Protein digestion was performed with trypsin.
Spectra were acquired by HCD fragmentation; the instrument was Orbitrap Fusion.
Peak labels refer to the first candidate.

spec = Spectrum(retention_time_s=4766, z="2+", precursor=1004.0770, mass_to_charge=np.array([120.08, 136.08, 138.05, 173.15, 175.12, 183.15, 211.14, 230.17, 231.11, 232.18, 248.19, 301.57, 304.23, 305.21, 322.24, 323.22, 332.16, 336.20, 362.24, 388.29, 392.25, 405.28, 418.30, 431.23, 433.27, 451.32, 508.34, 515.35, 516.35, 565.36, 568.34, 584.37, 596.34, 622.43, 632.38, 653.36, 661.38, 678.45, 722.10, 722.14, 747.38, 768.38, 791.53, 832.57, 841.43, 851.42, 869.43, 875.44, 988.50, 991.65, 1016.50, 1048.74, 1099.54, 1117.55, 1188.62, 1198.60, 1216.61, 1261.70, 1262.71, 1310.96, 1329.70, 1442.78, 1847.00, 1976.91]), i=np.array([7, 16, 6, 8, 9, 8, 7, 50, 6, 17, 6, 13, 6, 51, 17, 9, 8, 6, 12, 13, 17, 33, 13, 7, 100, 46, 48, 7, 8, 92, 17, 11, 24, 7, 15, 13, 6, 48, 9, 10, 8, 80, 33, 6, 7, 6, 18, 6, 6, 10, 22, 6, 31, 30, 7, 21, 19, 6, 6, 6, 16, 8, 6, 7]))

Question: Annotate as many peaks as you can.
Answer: [(451.32, "y1 +K(tmtpro)"), (508.34, "y2 +G"), (565.36, "y3 +G"), (678.45, "y4 +L"), (791.53, "y5 +L"), (991.65, "y7 +TV"), (433.27, "b1 +(tmtpro)-Q"), (596.34, "b2 +Y"), (653.36, "b3 +G"), (768.38, "b4 +D"), (869.43, "b5 +T"), (1016.50, "b6 +F"), (1117.55, "b7 +T"), (1216.61, "b8 +V"), (1329.70, "b9 +L"), (1442.78, "b10 +L"), (851.42, "b5-H2O"), (1099.54, "b7-H2O"), (1198.60, "b8-H2O"), (405.28, "a1"), (568.34, "a2"), (841.43, "a5"), (988.50, "a6"), (1188.62, "a8"), (120.08, "imm F"), (136.08, "imm Y"), (305.21, "tag ion")]

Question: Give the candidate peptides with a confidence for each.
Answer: (tmtpro)-QYGDTFTVLLGGK(tmtpro)
P(correct): 99%

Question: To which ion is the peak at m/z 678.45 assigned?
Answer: The signal at m/z 678.45 corresponds to y4, namely the last 4 residues (LGGK), charge 1+.

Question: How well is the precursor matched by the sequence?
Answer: +3.0 ppm, based on a calculated m/z of 1004.0740.

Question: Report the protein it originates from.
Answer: 25/26-hydroxycholesterol 7alpha-hydroxylase (Cyp7b1, A6IHA6), residues 74 to 86.